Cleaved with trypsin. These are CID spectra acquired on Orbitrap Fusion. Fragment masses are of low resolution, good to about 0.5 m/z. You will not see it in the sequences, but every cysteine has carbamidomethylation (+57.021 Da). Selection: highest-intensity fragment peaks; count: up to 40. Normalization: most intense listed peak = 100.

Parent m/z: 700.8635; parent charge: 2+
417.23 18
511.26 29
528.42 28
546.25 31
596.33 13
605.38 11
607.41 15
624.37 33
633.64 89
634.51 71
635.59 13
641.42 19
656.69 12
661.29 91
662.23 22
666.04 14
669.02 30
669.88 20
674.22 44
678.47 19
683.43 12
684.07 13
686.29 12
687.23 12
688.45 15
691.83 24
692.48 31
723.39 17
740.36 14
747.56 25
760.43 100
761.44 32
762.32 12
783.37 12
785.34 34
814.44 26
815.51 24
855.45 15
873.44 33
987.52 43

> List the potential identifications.
1. LGNENLVDELER - very strong, 99%

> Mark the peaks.
417.23 [y3], 546.25 [y4], 661.29 [y5], 760.43 [y6], 873.44 [y7], 987.52 [y8], 641.42 [b6], 740.36 [b7], 855.45 [b8], 511.26 [b5-NH3], 723.39 [b7-NH3], 691.83 [prec-H2O^2+], 662.23 [y5 isotope], 761.44 [y6 isotope]

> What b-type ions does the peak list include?
b6, b7 and b8.

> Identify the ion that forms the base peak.
The peak at m/z 760.43 comes from y6, that is, the last 6 residues (VDELER), charge 1+.